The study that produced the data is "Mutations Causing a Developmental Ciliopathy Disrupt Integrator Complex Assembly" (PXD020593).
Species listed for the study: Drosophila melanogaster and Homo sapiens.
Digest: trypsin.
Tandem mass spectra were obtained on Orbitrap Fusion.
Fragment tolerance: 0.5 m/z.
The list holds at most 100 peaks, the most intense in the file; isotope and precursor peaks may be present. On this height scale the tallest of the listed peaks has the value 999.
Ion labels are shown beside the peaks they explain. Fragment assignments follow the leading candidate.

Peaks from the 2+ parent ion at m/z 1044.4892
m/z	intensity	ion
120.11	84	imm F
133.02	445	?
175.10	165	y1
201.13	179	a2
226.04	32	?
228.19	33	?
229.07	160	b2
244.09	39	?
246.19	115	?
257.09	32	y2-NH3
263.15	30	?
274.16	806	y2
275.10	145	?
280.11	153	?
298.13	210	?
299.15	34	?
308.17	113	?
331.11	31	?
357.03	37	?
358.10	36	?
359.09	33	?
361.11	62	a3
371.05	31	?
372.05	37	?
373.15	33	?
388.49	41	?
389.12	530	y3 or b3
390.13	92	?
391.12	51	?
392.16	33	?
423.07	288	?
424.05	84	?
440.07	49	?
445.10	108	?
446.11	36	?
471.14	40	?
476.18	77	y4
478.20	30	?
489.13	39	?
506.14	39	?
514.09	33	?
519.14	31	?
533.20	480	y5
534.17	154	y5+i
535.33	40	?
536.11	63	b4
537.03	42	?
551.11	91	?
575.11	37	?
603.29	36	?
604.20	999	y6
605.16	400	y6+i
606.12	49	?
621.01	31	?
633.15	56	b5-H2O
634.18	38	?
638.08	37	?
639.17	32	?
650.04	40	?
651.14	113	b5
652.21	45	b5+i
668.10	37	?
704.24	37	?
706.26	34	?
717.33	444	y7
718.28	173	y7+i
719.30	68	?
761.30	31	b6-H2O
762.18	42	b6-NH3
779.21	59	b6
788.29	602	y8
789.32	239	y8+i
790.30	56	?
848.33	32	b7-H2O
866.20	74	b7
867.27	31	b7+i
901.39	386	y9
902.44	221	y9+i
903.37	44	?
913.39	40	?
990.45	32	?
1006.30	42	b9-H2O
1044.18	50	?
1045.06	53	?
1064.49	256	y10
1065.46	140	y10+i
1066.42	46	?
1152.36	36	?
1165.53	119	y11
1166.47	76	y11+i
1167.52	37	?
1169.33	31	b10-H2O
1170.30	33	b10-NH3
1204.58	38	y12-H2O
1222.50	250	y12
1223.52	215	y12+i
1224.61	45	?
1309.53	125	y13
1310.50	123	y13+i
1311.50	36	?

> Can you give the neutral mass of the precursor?
The value is 2086.964 Da, the product of (m/z − 1.00728) and 2.

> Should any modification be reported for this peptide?
Yes, the following: carbamidomethylation on C3.

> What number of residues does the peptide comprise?
Peptide length = 19 residues.

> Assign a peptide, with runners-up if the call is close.
DLC(+57.02)FDQSGTYLAIAGSDVR
Assignment confidence: fairly high

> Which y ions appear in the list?
y1, y2, y4, y5, y6, y7, y8, y9, y10, y11, y12 and y13.

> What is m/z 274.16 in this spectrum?
m/z 274.16 represents y2, namely the last 2 residues (VR), charge 1+.

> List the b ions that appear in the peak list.
b2, b4, b5, b6 and b7.

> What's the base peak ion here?
For m/z 604.20, the assignment is y6: the last 6 residues (AGSDVR), charge 1+.